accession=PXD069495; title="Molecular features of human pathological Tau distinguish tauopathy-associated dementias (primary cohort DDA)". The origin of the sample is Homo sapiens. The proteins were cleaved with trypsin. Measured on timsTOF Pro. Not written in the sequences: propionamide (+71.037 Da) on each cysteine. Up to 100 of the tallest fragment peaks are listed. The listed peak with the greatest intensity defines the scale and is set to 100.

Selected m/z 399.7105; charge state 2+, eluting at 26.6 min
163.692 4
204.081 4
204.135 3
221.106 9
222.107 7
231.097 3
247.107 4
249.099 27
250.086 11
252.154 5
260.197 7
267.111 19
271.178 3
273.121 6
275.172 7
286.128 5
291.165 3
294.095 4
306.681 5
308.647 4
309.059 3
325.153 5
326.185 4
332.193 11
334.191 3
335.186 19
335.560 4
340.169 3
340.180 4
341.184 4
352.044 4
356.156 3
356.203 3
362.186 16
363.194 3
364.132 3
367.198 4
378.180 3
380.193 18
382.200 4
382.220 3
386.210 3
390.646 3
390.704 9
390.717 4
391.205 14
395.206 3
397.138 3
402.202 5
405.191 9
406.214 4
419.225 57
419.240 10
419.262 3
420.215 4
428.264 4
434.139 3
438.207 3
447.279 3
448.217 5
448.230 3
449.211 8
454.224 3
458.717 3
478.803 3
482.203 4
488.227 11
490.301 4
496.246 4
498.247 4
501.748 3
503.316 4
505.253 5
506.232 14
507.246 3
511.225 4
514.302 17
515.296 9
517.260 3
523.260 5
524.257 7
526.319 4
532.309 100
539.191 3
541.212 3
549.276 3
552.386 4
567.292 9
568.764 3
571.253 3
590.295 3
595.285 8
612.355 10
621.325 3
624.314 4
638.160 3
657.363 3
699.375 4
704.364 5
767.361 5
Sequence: EHLSGAGK
Confidence in the match: 99%
Close rivals: none close
Mods: none; Formula: C33H55N11O12; Calculated mass: 797.4032 Da; Mass error: +4.1 ppm; Intensity explained: 50%; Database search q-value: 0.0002; Protein: ATP-dependent 6-phosphofructokinase, platelet type (PFKP, Q01813); Peptide ends: one end was not made by the enzyme
Ions assigned: y6 = 532.309, y5 = 419.225, b2-H2O = 249.099, y7++ = 335.186, b2 = 267.111, b3 = 380.193, y6-H2O = 514.302, b3-H2O = 362.186, b5-H2O = 506.232, y4 = 332.193, precursor-H2O++ = 390.704, a6 = 567.292, b6 = 595.285, b4-H2O = 449.211, y3 = 275.172, SGAG internal = 273.121, y5-NH3 = 402.202, y7-H2O++ = 326.185, HLSG internal = 395.206, y2 = 204.135